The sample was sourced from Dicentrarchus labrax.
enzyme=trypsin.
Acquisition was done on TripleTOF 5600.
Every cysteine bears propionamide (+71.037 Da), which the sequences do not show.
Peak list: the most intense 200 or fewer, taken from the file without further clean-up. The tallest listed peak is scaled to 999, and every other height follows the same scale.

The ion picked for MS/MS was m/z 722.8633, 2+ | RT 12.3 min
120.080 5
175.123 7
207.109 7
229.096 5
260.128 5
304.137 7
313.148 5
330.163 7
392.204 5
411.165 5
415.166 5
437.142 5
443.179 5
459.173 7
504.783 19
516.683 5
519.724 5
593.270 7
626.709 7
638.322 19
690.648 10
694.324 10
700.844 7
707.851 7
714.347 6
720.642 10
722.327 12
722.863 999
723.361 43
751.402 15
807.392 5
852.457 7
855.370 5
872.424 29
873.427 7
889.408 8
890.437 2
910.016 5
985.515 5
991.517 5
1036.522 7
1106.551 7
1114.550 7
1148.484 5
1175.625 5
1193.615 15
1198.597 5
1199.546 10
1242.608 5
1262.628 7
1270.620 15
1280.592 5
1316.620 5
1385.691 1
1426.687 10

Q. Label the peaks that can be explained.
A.
  638.322 y5
  751.402 y6
  852.457 y7
  504.783 y8²⁺
  593.270 b5
  694.324 b6
  807.392 b7
  1036.522 b9
  1199.546 b10
  1270.620 b11
  991.517 y8-NH3
  1106.551 y9-NH3
  890.437 b8-H2O
  207.109 a2
  1242.608 a11
  714.347 precursor-NH3²⁺
  722.863 precursor²⁺
  120.080 immonium F
  723.361 precursor²⁺ 13C

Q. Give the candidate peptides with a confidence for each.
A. FSSDRTITQYAR (0.99)

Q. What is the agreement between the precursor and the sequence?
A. +1.0 ppm, based on a calculated m/z of 722.8626.